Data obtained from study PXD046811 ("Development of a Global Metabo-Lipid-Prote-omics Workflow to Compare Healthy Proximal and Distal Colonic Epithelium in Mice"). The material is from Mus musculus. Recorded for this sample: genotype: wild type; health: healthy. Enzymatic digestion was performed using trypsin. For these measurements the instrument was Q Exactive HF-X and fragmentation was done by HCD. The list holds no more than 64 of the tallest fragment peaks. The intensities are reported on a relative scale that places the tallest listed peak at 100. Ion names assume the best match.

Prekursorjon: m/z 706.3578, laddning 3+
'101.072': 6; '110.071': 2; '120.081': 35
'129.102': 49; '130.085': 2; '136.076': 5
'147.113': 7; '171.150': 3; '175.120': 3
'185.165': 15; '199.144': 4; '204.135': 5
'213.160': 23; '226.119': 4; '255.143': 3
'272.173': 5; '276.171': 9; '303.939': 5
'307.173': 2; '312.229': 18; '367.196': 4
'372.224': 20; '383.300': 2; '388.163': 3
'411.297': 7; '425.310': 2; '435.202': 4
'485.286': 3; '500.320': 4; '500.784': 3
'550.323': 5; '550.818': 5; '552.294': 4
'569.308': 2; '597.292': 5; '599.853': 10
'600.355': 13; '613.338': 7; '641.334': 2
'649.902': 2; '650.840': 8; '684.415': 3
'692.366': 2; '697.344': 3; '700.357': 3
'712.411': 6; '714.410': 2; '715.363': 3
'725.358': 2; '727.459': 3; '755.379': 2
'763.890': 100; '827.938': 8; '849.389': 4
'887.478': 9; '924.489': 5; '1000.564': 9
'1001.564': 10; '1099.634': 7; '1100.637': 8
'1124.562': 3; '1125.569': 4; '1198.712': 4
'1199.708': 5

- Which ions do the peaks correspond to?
  101.072 = imm(Q), 120.081 = imm(F), 136.076 = imm(Y), 175.120 = y(1), 255.143 = y(2)-NH3, 272.173 = y(2), 569.308 = y(11)++, 597.292 = b(10)++, 641.334 = y(6), 650.840 = y(12)++, 700.357 = precursor-H2O+++, 715.363 = y(13)++, 755.379 = y(14)-NH3++, 763.890 = y(14)++, 827.938 = y(15)++, 924.489 = y(9)

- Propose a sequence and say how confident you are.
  {"[Gln->pyro-Glu]-QGFFKPEYGRPSVSAPNPR": "very high"}
Probable second peptide in the scan: LVVVLC[Carbamidomethyl]NLKPQK/2 at m/z 705.93, with 147.113 = y(1), 213.160 = b(2), 312.229 = b(3), 372.224 = y(3), 411.297 = b(4), 500.320 = y(4), 684.415 = b(6), 887.478 = y(7), 1000.564 = y(8), 1099.634 = y(9)